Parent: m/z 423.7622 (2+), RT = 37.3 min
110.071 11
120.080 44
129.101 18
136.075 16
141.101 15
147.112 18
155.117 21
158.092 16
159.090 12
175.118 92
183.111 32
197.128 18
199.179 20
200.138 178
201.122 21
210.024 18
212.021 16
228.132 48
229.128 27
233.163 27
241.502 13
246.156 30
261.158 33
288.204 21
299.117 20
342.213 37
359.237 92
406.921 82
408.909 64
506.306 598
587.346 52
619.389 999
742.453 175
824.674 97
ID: NLLFLAR (99%)
Modifications: none
Formula: C40H67N11O9
Intensity explained: 75%
Bond coverage: 5 of 6
Observed mass: 845.510 Da
Order not shown by the fragments: N1-L2
Ions assigned:
- imm. F, 120.080
- y1-NH3, 158.092
- y1, 175.118
- a2, 200.138
- b2, 228.132
- y2-NH3, 229.128
- internal LF-CO, 233.163
- y2, 246.156
- internal LF, 261.158
- y3-NH3, 342.213
- y3, 359.237
- y4, 506.306
- y5, 619.389

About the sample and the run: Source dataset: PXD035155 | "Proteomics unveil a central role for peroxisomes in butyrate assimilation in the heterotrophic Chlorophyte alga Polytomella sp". Taxon: Polytomella sp. SAG 198.80. Recorded for this sample: strain: SAG 198.80; material: cells; medium: HBP medium with butyrate (1 gC/L); time: exponential growth phase. Peptides were produced with trypsin as the protease. Run on Q Exactive HF.